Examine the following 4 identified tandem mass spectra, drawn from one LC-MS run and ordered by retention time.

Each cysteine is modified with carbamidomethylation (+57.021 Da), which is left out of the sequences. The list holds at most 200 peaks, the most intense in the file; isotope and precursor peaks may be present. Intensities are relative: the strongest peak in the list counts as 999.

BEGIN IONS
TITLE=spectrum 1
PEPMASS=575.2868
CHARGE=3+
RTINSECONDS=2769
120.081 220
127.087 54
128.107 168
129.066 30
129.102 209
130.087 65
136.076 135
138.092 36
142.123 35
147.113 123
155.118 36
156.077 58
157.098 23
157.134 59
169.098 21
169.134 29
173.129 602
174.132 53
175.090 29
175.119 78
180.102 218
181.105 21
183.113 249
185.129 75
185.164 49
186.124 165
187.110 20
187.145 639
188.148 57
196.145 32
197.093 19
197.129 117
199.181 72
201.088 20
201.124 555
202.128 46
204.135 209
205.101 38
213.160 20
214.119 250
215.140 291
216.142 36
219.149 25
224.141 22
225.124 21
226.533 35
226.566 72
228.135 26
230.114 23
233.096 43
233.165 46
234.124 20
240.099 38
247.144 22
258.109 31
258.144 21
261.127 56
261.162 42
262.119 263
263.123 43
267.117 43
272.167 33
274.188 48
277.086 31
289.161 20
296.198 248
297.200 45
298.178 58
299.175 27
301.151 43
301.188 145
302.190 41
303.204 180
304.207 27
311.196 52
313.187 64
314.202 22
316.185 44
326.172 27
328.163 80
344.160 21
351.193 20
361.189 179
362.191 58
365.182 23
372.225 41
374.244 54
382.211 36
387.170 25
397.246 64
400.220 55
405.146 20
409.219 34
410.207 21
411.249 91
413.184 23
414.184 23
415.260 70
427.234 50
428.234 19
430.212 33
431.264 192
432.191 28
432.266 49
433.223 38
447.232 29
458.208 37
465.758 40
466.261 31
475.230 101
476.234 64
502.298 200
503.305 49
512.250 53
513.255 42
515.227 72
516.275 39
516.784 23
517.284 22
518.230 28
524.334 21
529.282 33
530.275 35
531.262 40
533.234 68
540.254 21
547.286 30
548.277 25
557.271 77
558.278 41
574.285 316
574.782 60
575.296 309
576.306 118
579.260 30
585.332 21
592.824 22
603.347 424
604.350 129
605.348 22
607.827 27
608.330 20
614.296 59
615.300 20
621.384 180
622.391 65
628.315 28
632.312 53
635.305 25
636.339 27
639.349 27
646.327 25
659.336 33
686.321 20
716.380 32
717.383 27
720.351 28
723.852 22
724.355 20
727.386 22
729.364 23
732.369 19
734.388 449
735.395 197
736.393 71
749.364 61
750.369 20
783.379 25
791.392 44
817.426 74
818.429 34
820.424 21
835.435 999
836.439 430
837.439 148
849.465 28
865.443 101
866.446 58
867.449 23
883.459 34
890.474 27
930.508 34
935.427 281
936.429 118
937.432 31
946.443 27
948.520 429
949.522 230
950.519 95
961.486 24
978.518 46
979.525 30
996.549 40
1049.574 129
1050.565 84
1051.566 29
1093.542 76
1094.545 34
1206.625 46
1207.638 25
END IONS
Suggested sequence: IM(ox)EQLDENNPLHVR
Estimated probability: 90%
Precursor error: +1.5 ppm
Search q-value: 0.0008
Peak annotations: 621.38 -> y5, 197.13 -> b2-CH4SO, 411.25 -> y3, 175.12 -> y1, 1093.54 -> y9, 622.39 -> y5 iso1, 261.13 -> b2, 311.20 -> y5^2+, 274.19 -> y2, 978.52 -> y8, 1206.63 -> y10, 1094.55 -> y9 iso1, 659.34 -> y11-NH3^2+, 979.53 -> y8 iso1, 849.47 -> y7, 518.23 -> b4, 326.17 -> b3-CH4SO, 1207.64 -> y10 iso1, 961.49 -> y8-NH3, 723.85 -> y12-NH3^2+, 524.33 -> y4, 724.36 -> y12-NH3^2+ iso1, 732.37 -> y12^2+
Likely co-fragmented peptide: VTITMTAGAVGK (2+, m/z 574.82): 147.11 -> y1, 201.12 -> b2, 204.14 -> y2, 303.20 -> y3, 431.26 -> y5, 502.30 -> y6, 603.35 -> y7, 734.39 -> y8, 835.44 -> y9, 948.52 -> y10, 1049.57 -> y11

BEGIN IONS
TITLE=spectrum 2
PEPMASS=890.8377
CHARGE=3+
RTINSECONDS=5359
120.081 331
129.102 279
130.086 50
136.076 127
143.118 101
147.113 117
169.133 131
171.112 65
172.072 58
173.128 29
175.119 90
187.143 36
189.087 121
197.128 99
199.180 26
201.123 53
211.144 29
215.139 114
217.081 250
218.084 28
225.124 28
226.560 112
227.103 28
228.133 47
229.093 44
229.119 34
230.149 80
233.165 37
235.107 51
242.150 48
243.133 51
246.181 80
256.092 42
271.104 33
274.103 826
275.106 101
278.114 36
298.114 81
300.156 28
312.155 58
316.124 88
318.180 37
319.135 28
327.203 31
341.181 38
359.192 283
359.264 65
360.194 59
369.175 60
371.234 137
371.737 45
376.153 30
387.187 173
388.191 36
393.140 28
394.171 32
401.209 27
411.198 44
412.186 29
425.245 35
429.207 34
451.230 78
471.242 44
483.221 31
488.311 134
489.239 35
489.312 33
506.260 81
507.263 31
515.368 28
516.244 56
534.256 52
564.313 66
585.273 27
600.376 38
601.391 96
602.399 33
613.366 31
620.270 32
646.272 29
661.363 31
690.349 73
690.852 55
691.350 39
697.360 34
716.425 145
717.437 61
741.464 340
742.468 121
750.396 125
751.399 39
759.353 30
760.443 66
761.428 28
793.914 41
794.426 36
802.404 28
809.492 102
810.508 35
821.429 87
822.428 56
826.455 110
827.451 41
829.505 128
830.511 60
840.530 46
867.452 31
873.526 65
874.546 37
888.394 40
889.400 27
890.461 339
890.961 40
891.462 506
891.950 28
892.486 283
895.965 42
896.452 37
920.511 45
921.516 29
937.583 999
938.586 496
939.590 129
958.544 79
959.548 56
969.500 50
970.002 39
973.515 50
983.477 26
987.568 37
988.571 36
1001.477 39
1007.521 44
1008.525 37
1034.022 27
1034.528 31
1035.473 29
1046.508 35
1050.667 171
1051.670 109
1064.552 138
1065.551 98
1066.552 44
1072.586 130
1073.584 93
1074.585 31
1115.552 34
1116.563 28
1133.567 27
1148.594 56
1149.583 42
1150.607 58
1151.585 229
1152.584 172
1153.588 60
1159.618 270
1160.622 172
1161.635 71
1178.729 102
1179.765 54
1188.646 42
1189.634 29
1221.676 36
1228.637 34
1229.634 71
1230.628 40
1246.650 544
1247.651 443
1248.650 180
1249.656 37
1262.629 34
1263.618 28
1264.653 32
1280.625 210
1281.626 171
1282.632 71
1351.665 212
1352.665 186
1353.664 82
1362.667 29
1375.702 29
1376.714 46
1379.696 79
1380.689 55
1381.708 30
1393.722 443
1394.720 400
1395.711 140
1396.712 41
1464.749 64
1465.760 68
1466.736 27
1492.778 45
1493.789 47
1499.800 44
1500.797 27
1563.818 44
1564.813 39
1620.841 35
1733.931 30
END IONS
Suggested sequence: TKLGNFVLNYNDLQLPVPEIVRK
Estimated probability: 98%
Precursor error: +0.3 ppm
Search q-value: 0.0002
Peak annotations: 937.58 -> y8, 1246.65 -> b11-H2O, 938.59 -> y8 iso1, 1247.65 -> b11-H2O iso1, 741.46 -> y6, 120.08 -> imm F, 129.10 -> y1-H2O, 1248.65 -> b11-H2O iso2, 1050.67 -> y9, 371.23 -> y6^2+, 939.59 -> y8 iso2, 136.08 -> imm Y, 742.47 -> y6 iso1, 147.11 -> y1, 1051.67 -> y9 iso1, 1178.73 -> y10, 230.15 -> b2, 1379.70 -> b12, 690.35 -> b12^2+, 760.44 -> b7, 873.53 -> b8, 1150.61 -> b10, 690.85 -> b12^2+ iso1, 1380.69 -> b12 iso1, 130.09 -> y1-NH3, 1493.79 -> b13 iso1, 840.53 -> y7, 1492.78 -> b13, 371.74 -> y6^2+ iso1, 691.35 -> b12^2+ iso2, 987.57 -> b9, 1249.66 -> b11-H2O iso3, 988.57 -> b9 iso1, 1620.84 -> b14, 1264.65 -> b11, 327.20 -> int VLN, 661.36 -> b6, 867.45 -> b15^2+, 1733.93 -> b15, 1362.67 -> b12-NH3, 393.14 -> int YND, 515.37 -> y4, 802.40 -> b14-NH3^2+
Likely co-fragmented peptide: NGGSLAESGSVAWIFER (2+, m/z 890.44): 172.07 -> b2, 175.12 -> y1, 229.09 -> b3, 316.12 -> b4, 429.21 -> b5, 451.23 -> y3, 564.31 -> y4, 750.40 -> y5, 821.43 -> y6, 1064.55 -> y9, 1151.59 -> y10, 1280.63 -> y11, 1351.67 -> y12, 1464.75 -> y13

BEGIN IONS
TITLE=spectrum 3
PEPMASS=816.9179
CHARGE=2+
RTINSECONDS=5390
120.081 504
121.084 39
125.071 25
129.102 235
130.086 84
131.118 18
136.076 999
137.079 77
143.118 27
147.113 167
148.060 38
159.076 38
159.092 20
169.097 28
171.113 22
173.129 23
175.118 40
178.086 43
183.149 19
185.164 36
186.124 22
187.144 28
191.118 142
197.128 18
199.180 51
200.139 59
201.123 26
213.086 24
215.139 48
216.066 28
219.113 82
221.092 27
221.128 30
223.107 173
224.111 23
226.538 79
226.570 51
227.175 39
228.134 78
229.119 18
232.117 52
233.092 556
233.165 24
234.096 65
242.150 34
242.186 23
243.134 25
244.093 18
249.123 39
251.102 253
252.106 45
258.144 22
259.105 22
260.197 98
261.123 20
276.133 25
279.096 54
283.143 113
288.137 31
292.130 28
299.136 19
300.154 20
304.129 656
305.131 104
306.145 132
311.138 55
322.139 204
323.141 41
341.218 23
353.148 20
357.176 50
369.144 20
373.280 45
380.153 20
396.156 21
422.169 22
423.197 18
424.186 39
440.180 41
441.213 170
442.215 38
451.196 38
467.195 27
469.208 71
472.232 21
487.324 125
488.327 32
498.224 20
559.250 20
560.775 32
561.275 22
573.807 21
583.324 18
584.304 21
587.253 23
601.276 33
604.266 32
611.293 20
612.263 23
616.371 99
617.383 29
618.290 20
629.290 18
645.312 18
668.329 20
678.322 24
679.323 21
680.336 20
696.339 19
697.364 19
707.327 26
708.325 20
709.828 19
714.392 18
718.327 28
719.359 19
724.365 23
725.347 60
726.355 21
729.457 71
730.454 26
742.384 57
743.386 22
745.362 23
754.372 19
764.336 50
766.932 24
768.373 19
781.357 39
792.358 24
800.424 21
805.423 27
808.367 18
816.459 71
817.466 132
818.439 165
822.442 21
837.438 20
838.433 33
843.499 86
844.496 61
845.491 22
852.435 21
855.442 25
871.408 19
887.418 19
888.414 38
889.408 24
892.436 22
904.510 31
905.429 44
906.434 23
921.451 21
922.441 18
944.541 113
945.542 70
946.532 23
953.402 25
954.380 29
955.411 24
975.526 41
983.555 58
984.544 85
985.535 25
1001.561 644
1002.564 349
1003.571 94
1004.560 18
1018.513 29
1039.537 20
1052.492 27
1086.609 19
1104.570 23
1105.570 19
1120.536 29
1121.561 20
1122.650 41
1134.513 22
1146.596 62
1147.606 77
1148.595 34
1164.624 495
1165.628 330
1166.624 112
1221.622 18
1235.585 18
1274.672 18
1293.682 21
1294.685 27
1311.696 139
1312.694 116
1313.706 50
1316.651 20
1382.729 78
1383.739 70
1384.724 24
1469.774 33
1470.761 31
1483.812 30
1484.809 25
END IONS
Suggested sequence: YSAFYGTNLENLLK
Estimated probability: 99%
Precursor error: +1.1 ppm
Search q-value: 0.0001
Peak annotations: 136.08 -> imm Y, 304.13 -> b3-H2O, 1001.56 -> y9, 233.09 -> b2-H2O, 120.08 -> imm F, 1164.62 -> y10, 1002.56 -> y9 iso1, 1165.63 -> y10 iso1, 251.10 -> b2, 129.10 -> y1-H2O, 322.14 -> b3, 223.11 -> a2, 441.21 -> a4, 147.11 -> y1, 191.12 -> int AF-CO, 1311.70 -> y11, 306.15 -> int SAF, 487.32 -> y4, 1312.69 -> y11 iso1, 944.54 -> y8, 283.14 -> int FY-CO, 1166.62 -> y10 iso2, 305.13 -> b3-H2O iso1, 616.37 -> y5, 260.20 -> y2, 1003.57 -> y9 iso2, 843.50 -> y7, 984.54 -> y9-NH3, 130.09 -> y1-NH3, 219.11 -> int AF, 1382.73 -> y12, 228.13 -> int NL, 137.08 -> imm Y iso1, 1147.61 -> y10-NH3, 729.46 -> y6, 469.21 -> b4, 1383.74 -> y12 iso1, 945.54 -> y8 iso1, 234.10 -> b2-H2O iso1, 844.50 -> y7 iso1, 200.14 -> int NL-CO, 983.56 -> y9-H2O, 311.14 -> int FY, 199.18 -> int LL-CO, 357.18 -> int NLE, 1313.71 -> y11 iso2, 215.14 -> int LE-CO, 252.11 -> b2 iso1, 373.28 -> y3, 323.14 -> b3 iso1, 121.08 -> imm F iso1, 227.18 -> int LL, 159.08 -> int SA, 442.22 -> a4 iso1, 451.20 -> b4-H2O, 1469.77 -> y13, 488.33 -> y4 iso1, 1294.69 -> y11-H2O iso1, 221.09 -> int YG, 730.45 -> y6 iso1, 243.13 -> int LE, 224.11 -> a2 iso1, 341.22 -> int NLL, 242.19 -> y2-H2O, 573.81 -> y10-H2O^2+, 1293.68 -> y11-H2O, 244.09 -> int EN

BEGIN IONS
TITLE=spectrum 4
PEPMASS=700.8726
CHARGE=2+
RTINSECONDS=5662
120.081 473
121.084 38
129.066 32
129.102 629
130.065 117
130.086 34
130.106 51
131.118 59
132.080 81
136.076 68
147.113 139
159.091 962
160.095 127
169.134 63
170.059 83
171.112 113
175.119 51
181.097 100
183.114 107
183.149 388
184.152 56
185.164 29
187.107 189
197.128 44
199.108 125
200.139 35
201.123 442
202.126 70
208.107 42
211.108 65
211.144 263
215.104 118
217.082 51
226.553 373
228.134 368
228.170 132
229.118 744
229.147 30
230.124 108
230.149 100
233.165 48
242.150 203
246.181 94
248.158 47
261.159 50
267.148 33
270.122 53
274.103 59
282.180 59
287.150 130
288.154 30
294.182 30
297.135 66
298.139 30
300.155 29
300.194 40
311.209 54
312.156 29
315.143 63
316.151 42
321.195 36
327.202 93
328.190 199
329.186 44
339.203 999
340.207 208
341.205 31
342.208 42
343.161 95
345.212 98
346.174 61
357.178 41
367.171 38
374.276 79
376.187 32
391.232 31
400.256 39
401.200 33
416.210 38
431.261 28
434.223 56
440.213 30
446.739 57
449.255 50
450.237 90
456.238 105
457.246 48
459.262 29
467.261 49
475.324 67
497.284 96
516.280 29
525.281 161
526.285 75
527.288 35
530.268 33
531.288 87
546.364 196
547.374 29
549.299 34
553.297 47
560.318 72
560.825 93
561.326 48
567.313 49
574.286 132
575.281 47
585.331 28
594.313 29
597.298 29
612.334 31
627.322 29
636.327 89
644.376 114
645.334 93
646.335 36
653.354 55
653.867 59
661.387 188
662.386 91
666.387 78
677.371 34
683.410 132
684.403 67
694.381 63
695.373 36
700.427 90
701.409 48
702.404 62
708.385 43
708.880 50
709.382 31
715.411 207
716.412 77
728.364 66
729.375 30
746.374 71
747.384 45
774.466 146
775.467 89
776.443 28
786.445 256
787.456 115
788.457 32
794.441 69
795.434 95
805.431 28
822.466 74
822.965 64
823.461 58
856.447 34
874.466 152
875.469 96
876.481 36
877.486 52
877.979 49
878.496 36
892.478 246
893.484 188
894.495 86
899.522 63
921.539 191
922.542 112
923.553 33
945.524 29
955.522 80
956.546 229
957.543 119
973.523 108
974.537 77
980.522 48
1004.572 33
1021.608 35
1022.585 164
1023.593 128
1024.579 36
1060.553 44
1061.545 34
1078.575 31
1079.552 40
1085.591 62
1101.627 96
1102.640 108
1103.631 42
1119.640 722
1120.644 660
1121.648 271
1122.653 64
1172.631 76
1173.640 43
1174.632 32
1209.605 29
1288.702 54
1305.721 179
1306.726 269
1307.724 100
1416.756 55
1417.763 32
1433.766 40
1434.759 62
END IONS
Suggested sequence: DLSEGLAAIENLR
Estimated probability: 99%
Precursor error: -0.0 ppm
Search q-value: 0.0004
Peak annotations: 229.12 -> b2, 201.12 -> a2, 786.45 -> y7, 956.55 -> y9, 715.41 -> y6, 957.54 -> y9 iso1, 644.38 -> y5, 230.12 -> b2 iso1, 531.29 -> y4, 716.41 -> y6 iso1, 1172.63 -> y11, 202.13 -> a2 iso1, 211.11 -> b2-H2O, 899.52 -> y8, 1085.59 -> y10, 175.12 -> y1, 1173.64 -> y11 iso1, 316.15 -> b3, 597.30 -> b6-H2O, 1209.61 -> b12-NH3
Likely co-fragmented peptide: VKIDVQPLQWPTFLDATK (3+, m/z 700.39): 147.11 -> y1, 228.17 -> b2, 248.16 -> y2, 434.22 -> y4, 683.41 -> b6, 892.48 -> y8, 1021.61 -> b9, 1416.76 -> y12

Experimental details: The biological source of the sample is Fervidobacterium pennivorans DSM 9078. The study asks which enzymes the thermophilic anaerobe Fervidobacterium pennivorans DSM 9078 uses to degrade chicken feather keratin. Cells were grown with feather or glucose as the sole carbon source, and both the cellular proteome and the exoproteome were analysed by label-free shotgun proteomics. Sample details: strain: DSM 9078; genome: CP003260. enzyme=trypsin. Acquisition was done on Orbitrap Exploris 480.